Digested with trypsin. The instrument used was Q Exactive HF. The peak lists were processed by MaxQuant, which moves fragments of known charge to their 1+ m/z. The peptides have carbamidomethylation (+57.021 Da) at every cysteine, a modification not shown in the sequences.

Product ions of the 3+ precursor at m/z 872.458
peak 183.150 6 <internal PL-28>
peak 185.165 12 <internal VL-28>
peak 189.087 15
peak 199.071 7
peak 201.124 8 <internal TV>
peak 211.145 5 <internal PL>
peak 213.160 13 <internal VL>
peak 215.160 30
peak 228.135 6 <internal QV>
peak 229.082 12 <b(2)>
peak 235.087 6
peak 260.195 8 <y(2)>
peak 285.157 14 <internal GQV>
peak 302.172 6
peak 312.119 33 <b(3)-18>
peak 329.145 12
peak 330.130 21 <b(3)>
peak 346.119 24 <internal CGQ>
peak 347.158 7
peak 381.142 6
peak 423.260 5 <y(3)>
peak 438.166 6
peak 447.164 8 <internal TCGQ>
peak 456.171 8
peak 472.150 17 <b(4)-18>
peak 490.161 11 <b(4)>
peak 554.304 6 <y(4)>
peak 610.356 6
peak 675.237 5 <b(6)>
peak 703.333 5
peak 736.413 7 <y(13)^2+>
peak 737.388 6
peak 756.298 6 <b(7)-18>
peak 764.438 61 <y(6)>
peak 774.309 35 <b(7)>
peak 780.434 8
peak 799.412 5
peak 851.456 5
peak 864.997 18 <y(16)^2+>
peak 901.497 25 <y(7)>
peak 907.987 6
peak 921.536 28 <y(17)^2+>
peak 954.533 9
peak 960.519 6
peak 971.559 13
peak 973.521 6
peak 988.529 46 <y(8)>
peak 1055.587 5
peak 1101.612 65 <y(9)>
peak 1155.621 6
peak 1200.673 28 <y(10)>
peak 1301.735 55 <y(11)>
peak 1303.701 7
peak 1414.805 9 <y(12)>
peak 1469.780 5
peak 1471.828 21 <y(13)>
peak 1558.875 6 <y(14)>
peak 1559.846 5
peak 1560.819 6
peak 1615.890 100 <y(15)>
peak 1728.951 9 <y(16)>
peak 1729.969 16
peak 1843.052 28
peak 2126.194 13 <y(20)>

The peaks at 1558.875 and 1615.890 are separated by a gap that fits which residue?
The difference is 57.015, which corresponds to glycine (G), residue mass 57.021.

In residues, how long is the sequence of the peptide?
Its length is 24 residues.

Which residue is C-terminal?
Lysine (K)

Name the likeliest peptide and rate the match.
(+42.01)-ADTCGQVLLGSGLTVLSHPLMYIK - firm

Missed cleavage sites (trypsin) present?
No.

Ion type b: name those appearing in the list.
b2, b3, b4, b6 and b7.

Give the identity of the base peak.
The ion y(15) accounts for m/z 1615.890: the last 15 residues (GSGLTVLSHPLMYIK), charge 1+.

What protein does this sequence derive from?
Mitochondrial carrier homolog 2 (mtch2, Q9PUL9), residues 2 to 25.